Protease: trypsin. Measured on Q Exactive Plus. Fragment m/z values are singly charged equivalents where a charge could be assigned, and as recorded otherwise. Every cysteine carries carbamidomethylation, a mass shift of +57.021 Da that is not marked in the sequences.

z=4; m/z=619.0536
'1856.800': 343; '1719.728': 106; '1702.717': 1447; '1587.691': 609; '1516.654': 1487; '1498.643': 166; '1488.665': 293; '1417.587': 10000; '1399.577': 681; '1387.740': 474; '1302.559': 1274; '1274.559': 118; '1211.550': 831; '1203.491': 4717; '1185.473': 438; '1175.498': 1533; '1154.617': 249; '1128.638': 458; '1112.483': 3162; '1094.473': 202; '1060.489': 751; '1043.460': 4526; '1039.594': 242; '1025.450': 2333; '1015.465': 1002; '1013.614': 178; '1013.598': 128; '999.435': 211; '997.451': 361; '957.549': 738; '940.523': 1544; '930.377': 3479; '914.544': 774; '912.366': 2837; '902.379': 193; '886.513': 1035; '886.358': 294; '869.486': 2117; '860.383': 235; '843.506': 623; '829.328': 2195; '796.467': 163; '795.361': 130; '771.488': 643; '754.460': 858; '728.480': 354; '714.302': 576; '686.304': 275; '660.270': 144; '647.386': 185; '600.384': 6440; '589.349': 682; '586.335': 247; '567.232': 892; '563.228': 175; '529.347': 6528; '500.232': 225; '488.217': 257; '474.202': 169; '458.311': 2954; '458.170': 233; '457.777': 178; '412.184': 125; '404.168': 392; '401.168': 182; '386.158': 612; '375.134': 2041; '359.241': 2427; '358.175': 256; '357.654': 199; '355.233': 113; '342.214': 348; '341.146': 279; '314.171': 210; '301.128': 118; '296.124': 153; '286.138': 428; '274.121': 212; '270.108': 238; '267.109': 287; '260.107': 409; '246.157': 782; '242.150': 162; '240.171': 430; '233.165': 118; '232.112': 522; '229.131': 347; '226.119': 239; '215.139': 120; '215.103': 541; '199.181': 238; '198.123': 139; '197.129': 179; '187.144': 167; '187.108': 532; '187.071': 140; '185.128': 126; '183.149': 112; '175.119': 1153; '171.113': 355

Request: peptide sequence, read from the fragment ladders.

Precursor m/z 619.0536 at 4+ works out to 2472.185 Da neutral mass.

Stepping through the y ions from the C-terminus, beginning from water plus a proton (19.018):
y1 175.119: +156.101 = R
y2 246.157: +71.038 = A
y3 359.241: +113.084 = L/I
y4 458.311: +99.070 = V
y5 529.347: +71.036 = A
y6 600.384: +71.037 = A
y7 771.488: +171.104 = K(+43.01)
y8 886.513: +115.025 = D
y9 957.549: +71.036 = A
Last y ion to whole peptide (MH+): 1515.64 = residues left unassigned

The b ions, taken from the N-terminus, build up from a proton (1.007):
b2 267.109: +266.102 = possibly E + H (order not shown)
b3 404.168: +137.059 = H
b4 567.232: +163.064 = Y
b5 714.302: +147.070 = F
b6 829.328: +115.026 = D
b7 930.377: +101.049 = T
b8 1043.460: +113.083 = L/I
b9 1203.491: +160.031 = C(+57.02)
b10 1302.559: +99.068 = V
b11 1417.587: +115.028 = D
b12 1516.654: +99.067 = V
b13 1587.691: +71.037 = A
b14 1702.717: +115.026 = D

Reading, N- to C-terminus: <266.102>HYFDTLCVDVADK[Carbamyl]AAVLAR (unresolved stretches are given as masses). Each L may be isoleucine.

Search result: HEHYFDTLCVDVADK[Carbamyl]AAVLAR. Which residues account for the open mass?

266.102: HE, 266.102 by calculation
Calculated mass 2472.186 Da; observed 2472.185 Da.

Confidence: high
Fragment ions: int(VA) (171.113); y1 (175.119); int(LA) (185.128); int(AD) (187.071); int(VD-CO) (187.108); int(TL-CO) (187.144); int(TL-H2O) (197.129); int(VD) (215.103); int(TL) (215.139); y2-NH3 (229.131); int(CV-CO) (232.112); int(AAV) (242.150); y2 (246.157); int(CV) (260.107); b2 (267.109); int(LC) (274.121); int(DVA) (286.138); int(HY) (301.128); int(VDV) (314.171); y3-NH3 (342.214); int(AAVL) (355.233); b5++ (357.654); int(ADK[Carbamyl]) (358.175); y3 (359.241); int(CVD) (375.134); b3-H2O (386.158); int(DVAD) (401.168); b3 (404.168); y4 (458.311); int(CVDV) (474.202); int(LCVD) (488.217); y5 (529.347); int(HYFD) (563.228); b4 (567.232); y6 (600.384); a5 (686.304); b5 (714.302); y7-NH3 (754.460); y7 (771.488); b6 (829.328); y8-NH3 (869.486); y8 (886.513); a7 (902.379); b7-H2O (912.366); b7 (930.377); y9-NH3 (940.523); y9 (957.549); a8 (1015.465); b8-H2O (1025.450); y10-NH3 (1039.594); b8 (1043.460); y11-NH3 (1154.617); a9 (1175.498); b9-H2O (1185.473); b9 (1203.491); a10 (1274.559); b10 (1302.559); b11-H2O (1399.577); b11 (1417.587); a12 (1488.665); b12-H2O (1498.643); b12 (1516.654); b13 (1587.691); b14 (1702.717); b15-NH3 (1856.800)